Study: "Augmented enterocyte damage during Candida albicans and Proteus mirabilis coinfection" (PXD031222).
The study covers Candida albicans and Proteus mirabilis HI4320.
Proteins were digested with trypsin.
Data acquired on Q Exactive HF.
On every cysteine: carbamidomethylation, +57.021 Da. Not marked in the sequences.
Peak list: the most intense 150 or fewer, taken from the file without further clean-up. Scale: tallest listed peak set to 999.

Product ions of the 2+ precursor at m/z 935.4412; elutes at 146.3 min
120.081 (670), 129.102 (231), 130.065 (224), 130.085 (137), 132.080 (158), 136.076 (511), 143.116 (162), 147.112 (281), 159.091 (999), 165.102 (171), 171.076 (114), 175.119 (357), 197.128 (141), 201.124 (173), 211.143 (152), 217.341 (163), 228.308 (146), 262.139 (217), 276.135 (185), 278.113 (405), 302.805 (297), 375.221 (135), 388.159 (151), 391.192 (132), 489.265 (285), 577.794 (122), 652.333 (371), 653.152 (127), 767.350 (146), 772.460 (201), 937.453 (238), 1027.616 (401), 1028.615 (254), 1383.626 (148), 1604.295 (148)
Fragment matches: 159.091 imm W, 120.081 imm F, 136.076 imm Y, 278.113 YN internal, 652.333 y(5), 489.265 y(4), 147.112 y(1), 937.453 y(8), 129.102 y(1)-H2O, 262.139 y(2), 276.135 GFA internal, 388.159 b(3), 767.350 y(6), 130.085 y(1)-NH3, 375.221 y(3), 391.192 YNL internal
Best match: NSWGFAAQAGLDYNLDK 0.99
Modified residues: none
Share of listed intensity explained: 58%
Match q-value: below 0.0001
Source protein: Outer membrane protein W (ompW, B4EWI0)
Protein's organism: Proteus mirabilis
Observed mass: 1868.868 Da